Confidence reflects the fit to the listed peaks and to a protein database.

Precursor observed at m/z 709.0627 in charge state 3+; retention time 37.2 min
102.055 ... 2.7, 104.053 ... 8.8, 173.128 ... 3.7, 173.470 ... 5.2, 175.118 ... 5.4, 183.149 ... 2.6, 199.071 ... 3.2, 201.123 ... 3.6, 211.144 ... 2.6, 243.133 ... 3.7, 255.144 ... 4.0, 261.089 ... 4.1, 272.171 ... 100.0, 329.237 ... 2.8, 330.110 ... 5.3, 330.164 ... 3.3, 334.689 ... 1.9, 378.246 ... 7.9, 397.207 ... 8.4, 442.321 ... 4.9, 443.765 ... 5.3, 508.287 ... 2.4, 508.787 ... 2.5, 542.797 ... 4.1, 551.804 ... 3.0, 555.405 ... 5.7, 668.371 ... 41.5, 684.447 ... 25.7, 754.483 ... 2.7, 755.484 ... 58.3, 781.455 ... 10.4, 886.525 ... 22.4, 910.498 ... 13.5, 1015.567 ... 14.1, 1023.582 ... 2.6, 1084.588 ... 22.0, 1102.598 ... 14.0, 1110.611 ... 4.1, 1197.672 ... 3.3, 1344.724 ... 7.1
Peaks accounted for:
- y1, 175.118
- y2, 272.171
- y6, 668.371
- y6++, 334.689
- y7, 781.455
- y8, 910.498
- y9, 1023.582
- y10, 1110.611
- b1, 329.237
- b2, 442.321
- b3, 555.405
- b4, 684.447
- b5, 755.484
- b6, 886.525
- b7, 1015.567
- b8, 1102.598
- b10, 1344.724
- y2-NH3, 255.144
- b8-H2O, 1084.588
- b9-H2O, 1197.672
- internal-SL-CO, 173.128
- internal-IP-CO, 183.149
- internal-SL, 201.123
- internal-IP, 211.144
- internal-LE, 243.133
- internal-ME, 261.089
- internal-ESL, 330.164
- internal-PLAD, 397.207
- E immonium, 102.055
- M immonium, 104.053
Top candidate: (+229.16)-VILEAMESLEIPLADPR (99%)
PTMs: a TMT 6/10/11-plex tag on the N-terminus; Elemental formula: C92[13C]4H162N21[15N]O29S; Error: -1.9 ppm; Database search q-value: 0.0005; Protein match: Uncharacterized protein (CTHT_0022920, G0S4I2); Taxon: Chaetomium thermophilum; Observed mass: 2124.166 Da; Order taken from the database: P12-D15

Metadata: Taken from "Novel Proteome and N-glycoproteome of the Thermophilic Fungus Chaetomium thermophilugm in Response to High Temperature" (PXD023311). Biological source: Thermochaetoides thermophila. The sample: strain: CGMCC 3.17990; material: mycelium; medium: CCM medium; time: 3 days growth; temperature: 30, 50 and 55 °C mixed in one TMT set; fraction: 5. Proteins were digested with trypsin. MS2 spectra: HCD, acquired on Q Exactive Plus.